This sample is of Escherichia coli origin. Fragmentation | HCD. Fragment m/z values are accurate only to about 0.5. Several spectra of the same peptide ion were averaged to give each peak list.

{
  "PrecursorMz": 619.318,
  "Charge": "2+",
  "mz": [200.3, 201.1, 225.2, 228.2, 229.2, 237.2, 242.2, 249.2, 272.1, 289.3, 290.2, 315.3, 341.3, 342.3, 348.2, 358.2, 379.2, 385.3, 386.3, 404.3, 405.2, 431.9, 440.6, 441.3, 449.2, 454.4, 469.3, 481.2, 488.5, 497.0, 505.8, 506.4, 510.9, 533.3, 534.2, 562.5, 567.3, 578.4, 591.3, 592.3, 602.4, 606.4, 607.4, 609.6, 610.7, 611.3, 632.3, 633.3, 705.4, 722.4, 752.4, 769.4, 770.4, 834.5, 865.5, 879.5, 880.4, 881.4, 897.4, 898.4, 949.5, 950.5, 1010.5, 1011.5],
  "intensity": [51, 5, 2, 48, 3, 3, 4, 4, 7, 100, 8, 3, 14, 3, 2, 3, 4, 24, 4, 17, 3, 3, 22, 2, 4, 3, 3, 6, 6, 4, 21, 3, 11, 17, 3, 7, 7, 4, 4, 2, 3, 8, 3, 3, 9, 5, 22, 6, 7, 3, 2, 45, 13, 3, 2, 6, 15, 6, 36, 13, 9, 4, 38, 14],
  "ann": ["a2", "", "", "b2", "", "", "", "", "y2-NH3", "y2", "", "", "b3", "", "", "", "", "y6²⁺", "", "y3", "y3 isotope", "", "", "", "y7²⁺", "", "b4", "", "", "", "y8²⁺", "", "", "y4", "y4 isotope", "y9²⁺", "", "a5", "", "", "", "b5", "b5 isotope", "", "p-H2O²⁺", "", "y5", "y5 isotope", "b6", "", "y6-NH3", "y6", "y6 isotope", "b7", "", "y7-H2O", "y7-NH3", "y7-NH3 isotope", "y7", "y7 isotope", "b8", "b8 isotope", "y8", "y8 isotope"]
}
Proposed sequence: NIIQHVEN(deam)NR 98%
PTMs: deamidation on N8
Chemical formula: C51H84N18O18
Intensity explained: 81%
Cleavages seen: 8 of 9
Source protein: Dihydroneopterin triphosphate 2'-epimerase (folX, P0AC19)
Species: Escherichia coli